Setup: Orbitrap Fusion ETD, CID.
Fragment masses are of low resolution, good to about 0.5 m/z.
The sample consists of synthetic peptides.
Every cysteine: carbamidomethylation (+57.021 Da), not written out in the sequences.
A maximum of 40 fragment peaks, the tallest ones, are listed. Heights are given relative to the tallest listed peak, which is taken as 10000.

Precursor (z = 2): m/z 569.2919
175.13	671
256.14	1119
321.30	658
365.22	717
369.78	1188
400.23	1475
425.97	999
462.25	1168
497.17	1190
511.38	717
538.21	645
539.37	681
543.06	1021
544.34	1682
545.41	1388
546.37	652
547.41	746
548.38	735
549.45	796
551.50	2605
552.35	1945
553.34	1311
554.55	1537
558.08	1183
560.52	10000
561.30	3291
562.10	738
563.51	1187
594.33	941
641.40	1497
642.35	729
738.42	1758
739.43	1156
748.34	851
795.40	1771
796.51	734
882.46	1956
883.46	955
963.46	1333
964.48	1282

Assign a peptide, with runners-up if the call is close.
GERGPPGPAGSR
Certainty: 0.98

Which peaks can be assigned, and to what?
175.13 -> y1 | 321.30 -> y7 2+ | 369.78 -> y8 2+ | 400.23 -> b4 | 497.17 -> b5 | 544.34 -> y6 | 560.52 -> precursor-H2O 2+ | 594.33 -> b6 | 641.40 -> y7 | 642.35 -> y7 isotope | 738.42 -> y8 | 748.34 -> b8 | 795.40 -> y9 | 796.51 -> y9 isotope | 963.46 -> b11

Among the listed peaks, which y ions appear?
y1, y6, y7, y8 and y9.